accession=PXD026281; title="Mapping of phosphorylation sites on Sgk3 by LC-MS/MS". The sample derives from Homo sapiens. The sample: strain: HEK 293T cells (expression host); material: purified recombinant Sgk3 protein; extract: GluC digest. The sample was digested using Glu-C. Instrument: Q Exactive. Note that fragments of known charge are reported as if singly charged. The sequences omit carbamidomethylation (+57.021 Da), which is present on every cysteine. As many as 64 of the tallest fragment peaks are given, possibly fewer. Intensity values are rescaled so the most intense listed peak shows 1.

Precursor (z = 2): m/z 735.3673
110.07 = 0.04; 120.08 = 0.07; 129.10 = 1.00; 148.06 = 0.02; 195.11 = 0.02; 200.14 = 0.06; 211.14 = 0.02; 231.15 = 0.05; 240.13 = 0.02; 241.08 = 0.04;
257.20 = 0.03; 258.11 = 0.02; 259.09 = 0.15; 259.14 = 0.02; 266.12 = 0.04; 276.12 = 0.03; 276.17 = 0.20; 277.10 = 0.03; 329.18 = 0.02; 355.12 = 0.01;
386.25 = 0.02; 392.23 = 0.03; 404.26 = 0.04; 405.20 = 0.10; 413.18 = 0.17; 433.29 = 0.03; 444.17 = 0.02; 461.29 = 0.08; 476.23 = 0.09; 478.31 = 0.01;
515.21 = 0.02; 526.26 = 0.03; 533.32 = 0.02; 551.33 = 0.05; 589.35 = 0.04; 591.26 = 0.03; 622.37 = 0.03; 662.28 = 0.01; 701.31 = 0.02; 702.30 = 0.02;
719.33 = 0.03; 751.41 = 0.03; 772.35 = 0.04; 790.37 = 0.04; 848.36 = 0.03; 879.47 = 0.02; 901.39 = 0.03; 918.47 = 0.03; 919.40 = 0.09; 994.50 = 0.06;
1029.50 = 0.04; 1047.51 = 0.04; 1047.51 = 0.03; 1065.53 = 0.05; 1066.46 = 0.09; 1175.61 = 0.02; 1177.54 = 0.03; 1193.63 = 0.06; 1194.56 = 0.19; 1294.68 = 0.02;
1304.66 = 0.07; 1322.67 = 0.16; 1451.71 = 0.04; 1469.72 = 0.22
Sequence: FKKFAEQDAKEE
Est. probability: 99%
Not ruled out: none
Modifications: none
Molecular formula: C66H100N16O22
Monoisotopic mass: 1468.7198 Da
Bonds covered: 10 of 11
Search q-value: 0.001
Protein match: Peptidyl-prolyl cis-trans isomerase FKBP5 (FKBP5, Q13451)
Position in protein: 413-424
Observed mass: 1468.720 Da
Order not shown by the fragments: F1-K2
What each peak is: 120.08 = imm. F; 148.06 = y1+; 200.14 = internal AK; 257.20 = internal KK; 258.11 = internal EQ; 259.09 = y2-H2O+; 259.14 = b2-NH3+; 276.17 = b2+; 277.10 = y2+; 329.18 = internal AKE; 386.25 = b3-H2O+; 404.26 = b3+; 405.20 = y3+; 444.17 = internal AEQD; 476.23 = y4+; 533.32 = b4-H2O+; 551.33 = b4+; 591.26 = y5+; 622.37 = b5+; 701.31 = y6-H2O+; 702.30 = y6-NH3+; 751.41 = b6+; 848.36 = y7+; 879.47 = b7+; 901.39 = y8-H2O+; 919.40 = y8+; 994.50 = b8+; 1047.51 = b9-H2O+; 1065.53 = b9+; 1175.61 = b10-H2O+; 1177.54 = y10-NH3+; 1193.63 = b10+; 1194.56 = y10+; 1294.68 = a11+; 1304.66 = b11-H2O+; 1322.67 = b11+; 1469.72 = prec+